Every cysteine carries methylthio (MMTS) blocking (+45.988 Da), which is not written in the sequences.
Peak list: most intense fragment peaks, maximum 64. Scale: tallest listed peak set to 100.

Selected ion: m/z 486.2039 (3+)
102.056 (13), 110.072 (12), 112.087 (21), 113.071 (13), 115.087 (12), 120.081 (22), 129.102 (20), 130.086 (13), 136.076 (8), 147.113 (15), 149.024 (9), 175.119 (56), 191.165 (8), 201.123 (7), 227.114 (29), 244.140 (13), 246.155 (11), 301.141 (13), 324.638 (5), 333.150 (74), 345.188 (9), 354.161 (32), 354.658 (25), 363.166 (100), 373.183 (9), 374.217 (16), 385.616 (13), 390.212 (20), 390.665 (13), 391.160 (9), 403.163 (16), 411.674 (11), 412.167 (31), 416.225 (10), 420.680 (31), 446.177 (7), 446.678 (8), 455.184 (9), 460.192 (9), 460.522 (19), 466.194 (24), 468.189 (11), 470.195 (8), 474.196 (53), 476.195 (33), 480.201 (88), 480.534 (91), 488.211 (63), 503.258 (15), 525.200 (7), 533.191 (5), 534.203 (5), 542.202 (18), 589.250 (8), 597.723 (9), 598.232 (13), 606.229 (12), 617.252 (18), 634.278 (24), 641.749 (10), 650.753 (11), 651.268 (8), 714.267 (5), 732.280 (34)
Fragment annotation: 175.119 is y1 +R; 246.155 is y2 +A; 374.217 is y3 +Q; 503.258 is y4 +E; 420.680 is y7^2+ +D[Cation:Ca]AL; 244.140 is b2 +SR; 373.183 is b3 +E; 488.211 is b4 +D; 617.252 is b5 +E; 385.616 is b6^2+ +D[Cation:Ca]; 542.202 is b9^2+ +ALE; 606.229 is b10^2+ +Q; 641.749 is b11^2+ +A; 411.674 is y7-H2O^2+; 412.167 is y7-NH3^2+; 476.195 is y8-H2O^2+; 534.203 is y9-NH3^2+; 598.232 is y10-H2O^2+; 227.114 is b2-NH3; 470.195 is b4-H2O; 533.191 is b9-H2O^2+; 597.723 is b10-NH3^2+; 345.188 is a3; 480.201 is precursor-H2O^3+; 480.534 is precursor-NH3^3+; 102.056 is imm E; 112.087 is imm R-NH3
Best candidate: SREDEDALEQAR, carrying a calcium ion in place of two protons (+37.947 Da) at an undetermined site (probable)
Species: Homo sapiens | Neutral mass: 1455.590 Da

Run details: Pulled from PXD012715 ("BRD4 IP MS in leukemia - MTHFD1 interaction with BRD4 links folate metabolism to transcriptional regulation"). The sample under study is from Homo sapiens. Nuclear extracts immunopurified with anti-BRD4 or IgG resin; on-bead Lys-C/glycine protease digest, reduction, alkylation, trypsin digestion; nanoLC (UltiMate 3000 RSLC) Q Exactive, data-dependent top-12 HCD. Sample details: material: nuclear extract of leukemia cells; extract: BRD4 immunopurification, on-bead digest. The protease here was trypsin. Instrument = Q Exactive; fragmentation = HCD.